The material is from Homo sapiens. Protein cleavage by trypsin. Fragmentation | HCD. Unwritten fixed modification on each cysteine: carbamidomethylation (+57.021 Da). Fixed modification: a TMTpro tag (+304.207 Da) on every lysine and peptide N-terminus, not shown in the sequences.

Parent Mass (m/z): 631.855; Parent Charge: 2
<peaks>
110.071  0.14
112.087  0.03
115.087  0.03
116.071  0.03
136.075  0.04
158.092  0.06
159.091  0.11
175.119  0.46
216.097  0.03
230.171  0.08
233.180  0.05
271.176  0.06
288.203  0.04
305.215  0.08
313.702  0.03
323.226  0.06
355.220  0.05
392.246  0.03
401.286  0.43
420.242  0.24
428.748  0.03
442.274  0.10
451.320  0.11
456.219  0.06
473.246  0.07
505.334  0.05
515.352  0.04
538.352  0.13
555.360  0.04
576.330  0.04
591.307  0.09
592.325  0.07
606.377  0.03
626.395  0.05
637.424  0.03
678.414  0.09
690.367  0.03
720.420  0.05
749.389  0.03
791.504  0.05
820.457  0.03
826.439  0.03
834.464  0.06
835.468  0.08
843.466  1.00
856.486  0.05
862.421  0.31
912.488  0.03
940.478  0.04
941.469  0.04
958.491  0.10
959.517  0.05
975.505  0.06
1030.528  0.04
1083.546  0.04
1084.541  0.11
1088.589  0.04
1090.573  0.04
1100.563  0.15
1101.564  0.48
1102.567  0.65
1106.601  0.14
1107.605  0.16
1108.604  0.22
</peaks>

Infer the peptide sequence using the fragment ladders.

Precursor record: m/z 631.855 | charge 2+ | neutral mass 1261.695 Da.

y ladder, starting at 19.018 for water plus a proton, read from the C-terminus:
y1 175.119: +156.101 = R
y2 288.203: +113.084 = L/I
y3 401.286: +113.083 = L/I
y ion 843.466: +442.180 = an unassigned stretch
From the final y ion to the full peptide (MH+): 419.24 = possibly D, after taking off the terminal +304.21

Start at 1.007 (a proton) and follow the b series from the N-terminus:
b1 420.242: +419.235 = possibly D, after taking off the terminal +304.21
b ion 591.307: +171.065 = a gap (could be G + N, in either order)
b ion 690.367: +99.060 = V
b ion 862.421: +172.054 = a gap (could be D + G, in either order)
b ion 975.505: +113.084 = L/I
b ion 1088.589: +113.084 = L/I
Remainder from the last b ion to MH+ minus water: 156.10 = R

So far the sequence reads <419.235><171.065>V<172.054>LLR, with masses in place of the unread parts. L = Leu or Ile.

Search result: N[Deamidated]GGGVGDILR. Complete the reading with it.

The gap of 419.235 is [TMTpro]-N[Deamidated], calculated 419.234.
The gap of 171.065 is GGG, calculated 171.064.
The gap of 172.054 is GD, calculated 172.048.
Total: 1261.695 Da calculated, 1261.695 Da from the precursor.

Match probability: 0.99
Assigned peaks:
m/z 112.087: immonium R-NH3
m/z 158.092: y(1)-NH3
m/z 175.119: y(1)
m/z 271.176: y(2)-NH3
m/z 288.203: y(2)
m/z 305.215: tag ion
m/z 392.246: a(1)
m/z 401.286: y(3)
m/z 420.242: b(1)
m/z 591.307: b(4)
m/z 690.367: b(5)
m/z 826.439: y(9)-NH3
m/z 843.466: y(9)
m/z 862.421: b(7)
m/z 975.505: b(8)
m/z 1088.589: b(9)